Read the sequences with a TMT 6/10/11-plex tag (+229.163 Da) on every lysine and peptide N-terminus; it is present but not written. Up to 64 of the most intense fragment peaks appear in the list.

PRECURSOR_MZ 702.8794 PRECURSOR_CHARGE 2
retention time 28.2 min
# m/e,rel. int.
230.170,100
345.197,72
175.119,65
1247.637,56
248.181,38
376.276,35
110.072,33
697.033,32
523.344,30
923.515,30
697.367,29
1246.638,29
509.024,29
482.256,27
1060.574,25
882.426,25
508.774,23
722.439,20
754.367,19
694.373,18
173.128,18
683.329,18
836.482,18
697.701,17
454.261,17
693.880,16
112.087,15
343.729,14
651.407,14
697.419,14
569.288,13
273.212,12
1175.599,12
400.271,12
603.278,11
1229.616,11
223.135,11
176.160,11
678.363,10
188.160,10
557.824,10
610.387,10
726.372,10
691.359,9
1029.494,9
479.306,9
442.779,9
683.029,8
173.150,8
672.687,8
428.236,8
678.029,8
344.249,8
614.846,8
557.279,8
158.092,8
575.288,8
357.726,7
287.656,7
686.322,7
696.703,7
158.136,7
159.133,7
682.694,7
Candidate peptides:
1. DHSNAQFK (secure)
PTMs: only the fixed ones
Matched intensity: 46%
Observed mass: 1403.744 Da
Peak identities:
230.17 whole tag
345.20 b1+
376.28 y1+
110.07 H immonium
523.34 y2+
923.52 y6+
482.26 b2+
1060.57 y7+
882.43 b6+
722.44 y4+
754.37 b5+
694.37 prec-NH3++
683.33 b4+
836.48 y5+
454.26 a2+
693.88 prec-H2O++
651.41 y3+
569.29 b3+
726.37 a5+
1029.49 b7+

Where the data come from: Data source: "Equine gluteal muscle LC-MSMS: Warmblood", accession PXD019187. Sample source (organism): Equus caballus. The sample: strain: Warmblood; material: gluteus medius muscle; mixed groups: myofibrillar myopathy and control horses in one TMT10 set; extract: RIPA buffer protein extract, tryptic peptides. Proteolytic enzyme: trypsin. The instrument used was Q Exactive HF.